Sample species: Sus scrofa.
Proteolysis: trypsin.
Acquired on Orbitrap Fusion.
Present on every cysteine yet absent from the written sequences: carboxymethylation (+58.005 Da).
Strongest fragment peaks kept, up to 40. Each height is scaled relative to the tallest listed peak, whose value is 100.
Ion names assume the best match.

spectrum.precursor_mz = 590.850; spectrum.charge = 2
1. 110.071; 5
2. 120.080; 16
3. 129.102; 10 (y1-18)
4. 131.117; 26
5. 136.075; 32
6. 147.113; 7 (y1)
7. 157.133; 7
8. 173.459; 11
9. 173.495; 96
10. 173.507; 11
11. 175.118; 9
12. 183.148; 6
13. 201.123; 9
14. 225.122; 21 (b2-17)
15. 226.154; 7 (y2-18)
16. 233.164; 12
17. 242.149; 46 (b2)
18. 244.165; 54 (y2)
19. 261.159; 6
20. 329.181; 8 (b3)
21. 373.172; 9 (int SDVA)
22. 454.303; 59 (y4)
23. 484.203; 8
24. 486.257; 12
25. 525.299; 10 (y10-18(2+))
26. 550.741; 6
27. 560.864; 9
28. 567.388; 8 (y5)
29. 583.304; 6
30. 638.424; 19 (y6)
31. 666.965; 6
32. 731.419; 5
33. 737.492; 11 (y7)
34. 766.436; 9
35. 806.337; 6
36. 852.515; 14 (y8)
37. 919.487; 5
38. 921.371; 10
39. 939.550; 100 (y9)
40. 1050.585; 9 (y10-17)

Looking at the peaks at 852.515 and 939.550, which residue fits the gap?
gap=87.035; residue=serine (S); residue mass=87.032

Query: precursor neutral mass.
With 1.00728 as the proton mass, (m/z − 1.00728) × 2 = 1179.685 Da.

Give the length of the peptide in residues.
Length: 11 residues.

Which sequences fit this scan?
1. LQSDVAIPIPK (confidence 0.99)

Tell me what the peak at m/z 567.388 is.
The peak at m/z 567.388 is y5: the last 5 residues (IPIPK), charge 1+.

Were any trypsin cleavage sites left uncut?
None were missed.

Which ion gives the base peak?
The identity of the m/z 939.550 peak is y9: the last 9 residues (SDVAIPIPK), charge 1+.